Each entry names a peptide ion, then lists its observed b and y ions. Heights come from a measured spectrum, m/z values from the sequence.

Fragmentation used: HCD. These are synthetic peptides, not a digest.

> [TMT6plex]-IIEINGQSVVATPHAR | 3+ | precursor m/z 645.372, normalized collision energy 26
175.119 = 3 "y1" / 240.638 = 5 "y4^2" / 246.156 = 2 "y2" / 291.161 = 3 "y5^2" / 326.680 = 3 "y6^2" /
343.254 = 2 "b1" / 376.214 = 14 "y7^2" / 383.215 = 2 "y3" / 425.748 = 7 "y8^2" / 456.338 = 8 "b2" /
469.264 = 8 "y9^2" / 480.268 = 41 "y4" / 533.294 = 3 "y10^2" / 561.804 = 3 "y11^2" / 581.315 = 37 "y5" /
585.381 = 34 "b3" / 618.826 = 1 "y12^2" / 652.353 = 84 "y6" / 698.465 = 33 "b4" / 751.421 = 100 "y7" /
812.508 = 26 "b5" / 844.980 = 1 "b14^2" / 850.489 = 23 "y8" / 869.529 = 14 "b6" / 880.499 = 1 "b15^2" /
937.521 = 33 "y9" / 997.588 = 13 "b7" / 1065.580 = 2 "y10" / 1084.620 = 10 "b8" / 1122.601 = 2 "y11" /
1183.688 = 8 "b9" / 1282.757 = 2 "b10"

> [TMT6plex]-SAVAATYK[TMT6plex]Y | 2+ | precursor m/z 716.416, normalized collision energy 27
317.202 = 23 "b1" / 388.239 = 49 "b2" / 487.308 = 74 "b3" / 539.339 = 24 "y2" / 558.345 = 54 "b4" /
625.879 = 89 "b8^2" / 629.382 = 41 "b5" / 702.402 = 30 "y3" / 730.430 = 37 "b6" / 803.450 = 46 "y4" /
874.487 = 57 "y5" / 893.493 = 15 "b7" / 945.524 = 100 "y6" / 1044.593 = 40 "y7" / 1115.630 = 36 "y8"

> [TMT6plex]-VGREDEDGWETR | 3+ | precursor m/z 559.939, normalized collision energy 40
175.119 = 65 "y1" / 271.684 = 16 "b3^2" / 276.167 = 100 "y2" / 329.239 = 15 "b1" / 336.206 = 7 "b4^2" /
386.260 = 10 "b2" / 393.719 = 74 "b5^2" / 405.209 = 18 "y3" / 458.240 = 12 "b6^2" / 515.754 = 60 "b7^2" /
544.265 = 27 "b8^2" / 591.289 = 8 "y4" / 637.304 = 18 "b9^2" / 648.310 = 71 "y5" / 671.404 = 2 "b4" /
675.289 = 4 "y11^2" / 701.825 = 20 "b10^2" / 752.349 = 8 "b11^2" / 763.337 = 22 "y6" / 786.431 = 4 "b5" /
892.380 = 24 "y7" / 1007.406 = 8 "y8" / 1030.500 = 6 "b7" / 1087.522 = 9 "b8" / 1136.449 = 7 "y9" /
1273.601 = 2 "b9"

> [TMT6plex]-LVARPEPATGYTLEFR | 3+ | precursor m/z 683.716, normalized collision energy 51
175.119 = 84 "y1" / 226.119 = 5 "y3^2" / 322.187 = 63 "y2" / 335.234 = 6 "b4^2" / 343.254 = 100 "b1" /
383.760 = 1 "b5^2" / 442.323 = 78 "b2" / 448.282 = 13 "b6^2" / 451.230 = 4 "y3" / 496.808 = 3 "b7^2" /
513.360 = 36 "b3" / 532.327 = 4 "b8^2" / 564.314 = 5 "y4" / 582.851 = 3 "b9^2" / 611.361 = 10 "b10^2" /
665.362 = 5 "y5" / 669.461 = 2 "b4" / 692.893 = 1 "b11^2" / 828.425 = 3 "y6" / 885.446 = 6 "y7" /
895.556 = 2 "b6" / 986.494 = 3 "y8" / 1057.531 = 3 "y9" / 1154.584 = 5 "y10" / 1221.715 = 2 "b10" /
1283.627 = 2 "y11" / 1380.679 = 2 "y12"

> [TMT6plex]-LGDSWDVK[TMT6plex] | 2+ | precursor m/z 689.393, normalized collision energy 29
343.254 = 20 "b1" / 376.276 = 24 "y1" / 400.276 = 3 "b2" / 475.344 = 100 "y2" / 515.303 = 95 "b3" /
590.371 = 11 "y3" / 602.335 = 6 "b4" / 776.450 = 7 "y4" / 788.414 = 6 "b5" / 863.482 = 78 "y5" /
903.441 = 93 "b6" / 978.509 = 6 "y6" / 1002.509 = 15 "b7" / 1035.531 = 24 "y7"

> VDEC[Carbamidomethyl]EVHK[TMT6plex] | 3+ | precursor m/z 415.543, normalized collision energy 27
215.103 = 9 "b2" / 257.171 = 8 "y2^2" / 306.705 = 4 "y3^2" / 371.226 = 2 "y4^2" / 376.276 = 15 "y1" /
451.242 = 17 "y5^2" / 513.335 = 23 "y2" / 515.763 = 28 "y6^2" / 573.277 = 100 "y7^2" / 612.403 = 6 "y3" /
633.218 = 2 "b5" / 741.446 = 2 "y4"

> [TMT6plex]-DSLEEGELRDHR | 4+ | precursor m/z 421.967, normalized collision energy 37
175.119 = 34 "y1" / 292.157 = 2 "y4^2" / 312.178 = 88 "y2" / 345.197 = 35 "b1" / 348.699 = 10 "y5^2" /
413.220 = 1 "y6^2" / 427.205 = 3 "y3" / 432.229 = 100 "b2" / 441.731 = 13 "y7^2" / 506.252 = 12 "y8^2" /
545.313 = 33 "b3" / 570.773 = 7 "y9^2" / 674.356 = 9 "b4"

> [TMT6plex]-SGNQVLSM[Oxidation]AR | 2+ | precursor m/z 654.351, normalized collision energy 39
175.119 = 76 "y1" / 246.156 = 22 "y2" / 317.202 = 28 "b1" / 374.224 = 10 "b2" / 480.223 = 5 "y4" /
488.267 = 21 "b3" / 593.308 = 7 "y5" / 616.325 = 91 "b4" / 692.376 = 4 "y6" / 715.394 = 100 "b5" /
828.478 = 56 "b6" / 915.510 = 32 "b7" / 991.499 = 5 "y9"

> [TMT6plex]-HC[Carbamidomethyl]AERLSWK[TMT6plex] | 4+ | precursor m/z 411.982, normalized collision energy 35
184.118 = 44 "b1^2" / 264.134 = 15 "b2^2" / 281.681 = 1 "y2^2" / 295.152 = 12 "b5^3" / 299.652 = 5 "b3^2" /
361.857 = 6 "b7^3" / 364.173 = 5 "b4^2" / 367.229 = 67 "b1" / 376.276 = 100 "y1" / 423.884 = 2 "b8^3" /
426.899 = 3 "y8^3" / 442.224 = 18 "b5^2" / 459.790 = 14 "y5^2" / 498.766 = 7 "b6^2" / 524.311 = 47 "y6^2" /
527.260 = 7 "b2" / 542.282 = 22 "b7^2" / 559.830 = 74 "y7^2" / 562.355 = 23 "y2" / 598.297 = 2 "b3" /
639.845 = 48 "y8^2" / 649.387 = 14 "y3" / 727.339 = 3 "b4" / 762.471 = 6 "y4"

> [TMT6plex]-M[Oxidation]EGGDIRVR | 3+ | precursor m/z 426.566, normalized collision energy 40
175.119 = 15 "y1" / 215.648 = 3 "y3^2" / 272.190 = 100 "y4^2" / 274.187 = 11 "y2" / 377.206 = 2 "b1" /
386.725 = 5 "y7^2" / 451.246 = 3 "y8^2" / 543.373 = 1 "y4"